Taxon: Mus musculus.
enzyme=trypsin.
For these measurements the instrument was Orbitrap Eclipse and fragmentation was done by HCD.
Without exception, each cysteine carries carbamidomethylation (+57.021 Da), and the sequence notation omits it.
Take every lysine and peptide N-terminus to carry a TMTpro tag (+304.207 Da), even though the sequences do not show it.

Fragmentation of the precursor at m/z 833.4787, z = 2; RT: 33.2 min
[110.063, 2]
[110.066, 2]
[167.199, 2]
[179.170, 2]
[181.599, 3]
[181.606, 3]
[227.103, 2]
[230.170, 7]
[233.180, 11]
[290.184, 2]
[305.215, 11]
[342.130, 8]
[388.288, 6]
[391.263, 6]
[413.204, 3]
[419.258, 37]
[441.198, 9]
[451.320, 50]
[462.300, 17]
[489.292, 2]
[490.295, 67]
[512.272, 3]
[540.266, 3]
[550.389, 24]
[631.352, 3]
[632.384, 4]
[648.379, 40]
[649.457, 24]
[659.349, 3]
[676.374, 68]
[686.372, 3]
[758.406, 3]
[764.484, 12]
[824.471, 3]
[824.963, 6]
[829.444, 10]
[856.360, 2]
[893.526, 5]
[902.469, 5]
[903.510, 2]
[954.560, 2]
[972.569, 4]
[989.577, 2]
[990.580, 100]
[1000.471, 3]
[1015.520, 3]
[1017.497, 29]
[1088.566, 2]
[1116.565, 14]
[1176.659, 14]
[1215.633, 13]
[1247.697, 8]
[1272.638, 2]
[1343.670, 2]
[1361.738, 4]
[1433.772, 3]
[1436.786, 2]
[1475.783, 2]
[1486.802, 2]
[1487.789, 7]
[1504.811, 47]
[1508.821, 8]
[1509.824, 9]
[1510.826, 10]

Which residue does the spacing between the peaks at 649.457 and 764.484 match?
Measured gap 115.027 versus residue mass 115.027: a match to aspartate (D).

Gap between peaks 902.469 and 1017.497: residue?
Between the peaks lies a gap of 115.028, matching aspartate (D), for which the residue mass is 115.027.

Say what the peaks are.
451.320	y1
550.389	y2
649.457	y3
764.484	y4
893.526	y5
990.580	y6
1176.659	y7
1247.697	y8
419.258	b1
490.295	b2
676.374	b3
902.469	b5
1017.497	b6
1116.565	b7
1215.633	b8
972.569	y6-18
659.349	b3-17
1000.471	b6-17
391.263	a1
462.300	a2
648.379	a3
1088.566	a7
824.471	precursor-18^2
824.963	precursor-17^2
227.103	internal-PE
342.130	internal-PED
441.198	internal-PEDV
540.266	internal-PEDVV
305.215	tag ion

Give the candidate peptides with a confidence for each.
NAWPEDVVK
Match confidence: near certain, 99%